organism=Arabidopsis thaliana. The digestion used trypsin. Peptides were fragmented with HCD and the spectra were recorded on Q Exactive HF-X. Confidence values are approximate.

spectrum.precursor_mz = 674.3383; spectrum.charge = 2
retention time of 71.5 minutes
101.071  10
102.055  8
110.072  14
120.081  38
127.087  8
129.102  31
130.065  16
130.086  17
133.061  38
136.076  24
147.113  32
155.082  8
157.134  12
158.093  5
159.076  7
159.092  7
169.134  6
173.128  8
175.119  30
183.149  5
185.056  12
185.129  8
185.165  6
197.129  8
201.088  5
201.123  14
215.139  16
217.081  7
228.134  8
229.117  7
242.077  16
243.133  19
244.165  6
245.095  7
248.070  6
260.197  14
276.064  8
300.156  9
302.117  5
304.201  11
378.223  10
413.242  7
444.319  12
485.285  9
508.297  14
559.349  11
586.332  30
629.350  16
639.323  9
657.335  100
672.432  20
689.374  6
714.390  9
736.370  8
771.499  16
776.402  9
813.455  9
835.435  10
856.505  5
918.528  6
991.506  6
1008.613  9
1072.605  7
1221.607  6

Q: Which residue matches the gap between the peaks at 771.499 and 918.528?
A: Spacing 147.029 -> methionine (M) with oxidation, residue mass 147.035.

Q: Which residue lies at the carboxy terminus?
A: Lysine (K)

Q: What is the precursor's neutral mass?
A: 1346.662 Da, which is the difference m/z − 1.00728 multiplied by 2.

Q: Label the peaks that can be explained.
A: 147.113 [y1 +K]; 260.197 [y2 +I]; 444.319 [y4 +AL]; 559.349 [y5 +D]; 672.432 [y6 +L]; 771.499 [y7 +V]; 918.528 [y8 +M[+15.9949]]; 508.297 [y9++ +P]; 1072.605 [y10 +G]; 276.064 [b2 +DC[+57.0215]]; 129.102 [y1-H2O]; 130.086 [y1-NH3]; 1008.613 [y10-CH4SO]; 248.070 [a2]

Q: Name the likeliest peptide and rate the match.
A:
1) DC[+57.0215]GPM[+15.9949]VLDALIK [secure]

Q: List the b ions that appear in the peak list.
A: b2.

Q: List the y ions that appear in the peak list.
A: y1, y2, y4, y5, y6, y7, y8, y9 and y10.

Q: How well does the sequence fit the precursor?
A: Theoretical m/z = 674.3360, thus error = +3.4 ppm.

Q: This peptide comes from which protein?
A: Succinate dehydrogenase [ubiquinone] iron-sulfur subunit 1, mitochondrial (SDH2-1, Q8LBZ7), residues 76 to 87 (not unique: other genes encoding it, 4).